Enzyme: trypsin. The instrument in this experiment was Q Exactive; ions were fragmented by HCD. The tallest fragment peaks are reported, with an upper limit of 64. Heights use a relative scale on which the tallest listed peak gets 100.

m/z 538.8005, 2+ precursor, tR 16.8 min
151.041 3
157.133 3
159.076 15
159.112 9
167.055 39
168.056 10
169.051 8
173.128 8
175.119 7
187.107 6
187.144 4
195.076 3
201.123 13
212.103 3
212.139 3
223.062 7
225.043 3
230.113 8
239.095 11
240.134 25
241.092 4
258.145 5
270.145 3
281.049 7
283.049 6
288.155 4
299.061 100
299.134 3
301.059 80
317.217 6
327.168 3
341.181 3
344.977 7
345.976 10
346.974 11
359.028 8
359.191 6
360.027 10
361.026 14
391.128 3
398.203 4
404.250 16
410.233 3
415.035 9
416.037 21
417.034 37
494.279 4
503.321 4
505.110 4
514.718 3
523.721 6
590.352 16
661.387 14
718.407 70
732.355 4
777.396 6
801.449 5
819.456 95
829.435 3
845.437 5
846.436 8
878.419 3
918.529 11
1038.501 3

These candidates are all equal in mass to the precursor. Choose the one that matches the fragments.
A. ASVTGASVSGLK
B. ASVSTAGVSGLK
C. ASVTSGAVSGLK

Result: A, ASVTGASVSGLK. Match counts for b and y ions: 12 for A, 8 for B and 10 for C.

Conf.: 0.99
Ion assignments:
m/z 317.22: y3
m/z 404.25: y4
m/z 503.32: y5
m/z 590.35: y6
m/z 661.39: y7
m/z 718.41: y8
m/z 819.46: y9
m/z 410.23: y9^2+
m/z 918.53: y10
m/z 159.08: b2
m/z 258.15: b3
m/z 359.19: b4
m/z 801.45: y9-18
m/z 494.28: y11-18^2+
m/z 240.13: b3-18
m/z 341.18: b4-18
m/z 398.20: b5-18
m/z 212.10: internal TGA-18
m/z 230.11: internal TGA
m/z 270.15: internal SVT-18
m/z 288.16: internal SVT